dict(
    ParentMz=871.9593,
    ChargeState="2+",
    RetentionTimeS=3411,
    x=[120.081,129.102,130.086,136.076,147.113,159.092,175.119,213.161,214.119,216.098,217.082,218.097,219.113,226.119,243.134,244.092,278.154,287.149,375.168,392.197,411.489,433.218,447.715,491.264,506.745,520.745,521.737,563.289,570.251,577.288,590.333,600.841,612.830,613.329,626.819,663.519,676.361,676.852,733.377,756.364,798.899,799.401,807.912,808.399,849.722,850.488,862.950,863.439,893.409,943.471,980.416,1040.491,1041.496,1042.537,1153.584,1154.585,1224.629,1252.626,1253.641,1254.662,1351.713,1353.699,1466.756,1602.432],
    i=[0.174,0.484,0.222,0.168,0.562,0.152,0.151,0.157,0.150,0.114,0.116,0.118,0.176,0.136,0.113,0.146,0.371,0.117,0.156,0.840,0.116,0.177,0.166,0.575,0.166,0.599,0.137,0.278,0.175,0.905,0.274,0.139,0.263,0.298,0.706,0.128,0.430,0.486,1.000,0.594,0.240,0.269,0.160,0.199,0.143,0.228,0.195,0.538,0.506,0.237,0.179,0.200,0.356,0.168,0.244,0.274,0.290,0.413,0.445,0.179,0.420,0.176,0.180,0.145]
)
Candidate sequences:
- FREWHHFLVVNMK [0.99]
Mods: none | Matched intensity: 65% | Precursor neutral mass: 1741.904 Da | Residues whose order the peaks leave open: F1-E3, W4-H5
Matched peaks:
147.113: y1
278.154: y2
392.197: y3
491.264: y4
590.333: y5
850.488: y7
433.218: b3
756.364: b5
893.409: b6
1040.491: b7
520.745: b7²⁺
1153.584: b8
577.288: b8²⁺
1252.626: b9
626.819: b9²⁺
1351.713: b10
676.361: b10²⁺
733.377: b11²⁺
798.899: b12²⁺
129.102: y1-H2O
130.086: y1-NH3
375.168: y3-NH3
287.149: b2-NH3
862.950: precursor-H2O²⁺
863.439: precursor-NH3²⁺
213.161: internal LV
214.119: internal VN
120.081: immonium F
159.092: immonium W
799.401: b12²⁺ M+1
1154.585: b8 M+1

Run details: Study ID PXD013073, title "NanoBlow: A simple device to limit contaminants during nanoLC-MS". Sample origin: Mus musculus. Recorded for this sample: material: brain tryptic digest; dose: 100 ng peptide injected. Protease for the digest: trypsin. Data were collected with HCD fragmentation on Q Exactive.